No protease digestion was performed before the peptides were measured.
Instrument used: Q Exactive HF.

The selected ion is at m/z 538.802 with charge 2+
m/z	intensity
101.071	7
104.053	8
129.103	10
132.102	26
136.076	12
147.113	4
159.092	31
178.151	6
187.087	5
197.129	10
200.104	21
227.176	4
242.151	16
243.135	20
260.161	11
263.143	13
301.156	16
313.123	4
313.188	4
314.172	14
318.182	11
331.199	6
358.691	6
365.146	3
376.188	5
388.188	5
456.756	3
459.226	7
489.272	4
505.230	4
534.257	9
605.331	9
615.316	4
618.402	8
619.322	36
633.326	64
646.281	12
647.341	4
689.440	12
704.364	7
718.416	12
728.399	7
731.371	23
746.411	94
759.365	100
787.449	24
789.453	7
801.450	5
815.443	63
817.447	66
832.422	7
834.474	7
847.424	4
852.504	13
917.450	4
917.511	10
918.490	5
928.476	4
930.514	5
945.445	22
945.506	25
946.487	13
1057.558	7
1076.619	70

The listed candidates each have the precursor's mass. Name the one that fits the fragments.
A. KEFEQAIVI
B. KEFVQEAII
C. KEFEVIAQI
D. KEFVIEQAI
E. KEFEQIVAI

Candidate C.

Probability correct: 99%
Fragment matches:
101.071: Imm-Q
132.102: y1
242.151: y2-H2O
243.135: y2-NH3
260.161: y2
313.188: y3-H2O
314.172: y3-NH3
331.199: y3
376.188: int FEV
388.188: b3-NH3
489.272: int FEVI
505.230: int EFEV
534.257: b4
605.331: a5
615.316: b5-H2O
633.326: b5
718.416: a6
728.399: b6-H2O
746.411: b6
789.453: a7
801.450: y7-H2O
817.447: b7
917.511: a8
928.476: b8-NH3
945.506: b8